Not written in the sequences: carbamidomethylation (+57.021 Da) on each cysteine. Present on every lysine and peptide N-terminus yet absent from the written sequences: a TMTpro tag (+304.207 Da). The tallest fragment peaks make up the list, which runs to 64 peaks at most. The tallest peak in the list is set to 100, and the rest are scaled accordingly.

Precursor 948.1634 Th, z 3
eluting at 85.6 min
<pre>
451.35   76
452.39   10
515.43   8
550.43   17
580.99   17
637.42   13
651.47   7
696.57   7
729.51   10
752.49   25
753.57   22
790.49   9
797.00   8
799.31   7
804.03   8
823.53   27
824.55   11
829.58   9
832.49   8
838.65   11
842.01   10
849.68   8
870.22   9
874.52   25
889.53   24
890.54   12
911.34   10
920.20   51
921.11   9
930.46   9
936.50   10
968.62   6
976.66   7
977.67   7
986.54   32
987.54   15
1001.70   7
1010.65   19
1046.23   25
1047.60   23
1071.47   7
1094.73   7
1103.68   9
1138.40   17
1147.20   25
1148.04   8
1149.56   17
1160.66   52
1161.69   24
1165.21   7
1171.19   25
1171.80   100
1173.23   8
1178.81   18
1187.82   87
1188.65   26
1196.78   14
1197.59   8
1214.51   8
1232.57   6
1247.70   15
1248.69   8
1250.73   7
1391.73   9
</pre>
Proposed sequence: GLEWVSAISGSGGSTYYADSVK
Estimated confidence: 0.99
Elemental formula: C115[13C]14H198N26[15N]4O41 | Monoisotopic mass: 2841.4682 Da | Error: +0.1 ppm | Intensity explained: 62% | Bonds covered: 15 of 21 | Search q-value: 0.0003 | Taxon: Homo sapiens | Measured neutral mass: 2841.468 Da | Order not shown by the fragments: G1-W4, G10-S11, G12-S14
Labelled peaks:
ion	m/z
y1	451.35
y1 13C	452.39
y2	550.43
y3	637.42
b11(2+)	696.57
y4	752.49
b4	790.49
b14(2+)	797.00
y5	823.53
y5 13C	824.55
b15-18(2+)	838.65
y14(2+)	842.01
b5	889.53
b5 13C	890.54
b16-18(2+)	920.20
b6	976.66
y6	986.54
y6 13C	987.54
b17-18(2+)	1001.70
b17(2+)	1010.65
b18(2+)	1046.23
b7	1047.60
b19-18(2+)	1094.73
b19(2+)	1103.68
b20(2+)	1147.20
y7	1149.56
b8	1160.66
b8 13C	1161.69
b21-18(2+)	1187.82
b21(2+)	1196.78
b9	1247.70
b9 13C	1248.69
y8	1250.73
b11	1391.73

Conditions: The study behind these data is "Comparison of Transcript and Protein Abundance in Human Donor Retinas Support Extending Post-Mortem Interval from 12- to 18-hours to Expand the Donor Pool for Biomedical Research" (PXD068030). Sample source (organism): Homo sapiens. Recorded for this sample: material: retina (macular punch inferior to fovea); mixed in multiplex: post-mortem interval 12 h and 18 h, 7 donors; fraction: high pH fraction 32% acetonitrile. The protease used was trypsin. Tandem mass spectra were obtained on Orbitrap Eclipse by means of CID fragmentation. Low-resolution MS/MS; allow 0.5 m/z on fragment masses.